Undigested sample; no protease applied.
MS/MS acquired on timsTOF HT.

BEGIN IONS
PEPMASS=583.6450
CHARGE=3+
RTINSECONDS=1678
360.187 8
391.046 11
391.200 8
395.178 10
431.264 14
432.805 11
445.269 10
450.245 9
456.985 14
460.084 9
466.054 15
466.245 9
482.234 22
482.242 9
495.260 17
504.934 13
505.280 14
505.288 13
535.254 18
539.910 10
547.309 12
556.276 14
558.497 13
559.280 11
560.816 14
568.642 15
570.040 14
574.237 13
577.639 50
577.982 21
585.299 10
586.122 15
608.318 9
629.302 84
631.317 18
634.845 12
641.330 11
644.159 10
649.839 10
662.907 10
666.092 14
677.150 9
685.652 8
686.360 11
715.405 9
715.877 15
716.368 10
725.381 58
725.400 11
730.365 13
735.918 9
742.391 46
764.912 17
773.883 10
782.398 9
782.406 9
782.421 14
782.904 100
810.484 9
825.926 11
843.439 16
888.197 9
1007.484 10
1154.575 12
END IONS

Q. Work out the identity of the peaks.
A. 482.23 (y4), 629.30 (y5), 742.39 (y6), 843.44 (y7), 641.33 (y10^2), 725.38 (y12^2), 782.40 (y13^2), 560.82 (b10^2), 716.37 (y12-H2O^2), 773.88 (y13-NH3^2), 450.25 (b5-H2O), 725.40 (b7-H2O), 495.26 (b9-H2O^2), 577.64 (prec-H2O^3)

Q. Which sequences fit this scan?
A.
* GKNPAKFYTLFGRSY: 0.99

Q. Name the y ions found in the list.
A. y4, y5, y6, y7, y10, y12 and y13.

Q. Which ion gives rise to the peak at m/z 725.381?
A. That peak, m/z 725.381, is y12^2: the last 12 residues (PAKFYTLFGRSY), charge 2+.

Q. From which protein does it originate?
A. Bifunctional glutamate/proline--tRNA ligase (Eprs1, Q8CGC7), residues 1498 to 1512.

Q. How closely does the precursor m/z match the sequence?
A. Calculated m/z 583.6421 implies an error of +4.9 ppm.